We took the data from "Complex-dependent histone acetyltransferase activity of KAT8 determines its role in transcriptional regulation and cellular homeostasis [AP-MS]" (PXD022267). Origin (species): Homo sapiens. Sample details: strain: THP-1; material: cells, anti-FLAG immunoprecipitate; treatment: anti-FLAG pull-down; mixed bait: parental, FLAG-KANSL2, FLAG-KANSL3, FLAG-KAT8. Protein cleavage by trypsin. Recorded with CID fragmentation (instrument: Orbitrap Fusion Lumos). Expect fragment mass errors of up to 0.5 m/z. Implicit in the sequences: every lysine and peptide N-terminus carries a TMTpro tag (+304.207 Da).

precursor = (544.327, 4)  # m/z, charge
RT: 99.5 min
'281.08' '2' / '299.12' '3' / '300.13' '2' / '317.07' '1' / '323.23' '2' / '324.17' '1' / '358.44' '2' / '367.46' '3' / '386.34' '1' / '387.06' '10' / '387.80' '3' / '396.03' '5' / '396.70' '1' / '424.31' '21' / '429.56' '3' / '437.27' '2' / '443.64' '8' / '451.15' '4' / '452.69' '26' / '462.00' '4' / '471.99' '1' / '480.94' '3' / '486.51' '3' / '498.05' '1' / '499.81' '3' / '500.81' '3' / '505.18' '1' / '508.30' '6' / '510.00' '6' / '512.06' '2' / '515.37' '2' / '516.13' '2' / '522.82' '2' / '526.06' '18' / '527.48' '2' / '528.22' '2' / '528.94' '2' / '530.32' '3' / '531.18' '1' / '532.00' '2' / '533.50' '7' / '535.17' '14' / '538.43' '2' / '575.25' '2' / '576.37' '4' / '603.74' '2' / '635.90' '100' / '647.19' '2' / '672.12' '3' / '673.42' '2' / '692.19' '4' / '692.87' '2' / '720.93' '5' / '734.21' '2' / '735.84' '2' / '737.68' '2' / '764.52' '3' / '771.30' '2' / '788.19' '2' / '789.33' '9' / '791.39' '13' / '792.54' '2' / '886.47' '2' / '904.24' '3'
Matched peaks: 451.15 (y1 +K), 635.90 (y8^2+), 424.31 (y8^3+), 720.93 (y10^2+ +GL), 764.52 (y11^2+ +S), 576.37 (b3 +EAA), 791.39 (b6 +ASG), 452.69 (b7^2+ +L), 792.54 (b6 iso1)
Best candidate: EAAASGLPLM[Oxidation]VIIHK, very high
PTMs: oxidation on M10
Elemental formula: C86[13C]14H170N20[15N]4O26S
Matched intensity: 49%
Cleavages seen: 6 of 14
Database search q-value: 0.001
Source protein: Thioredoxin domain-containing protein 12 (TXNDC12, O95881)
Species: Homo sapiens
Order not shown by the fragments: E1-A3, P8-H14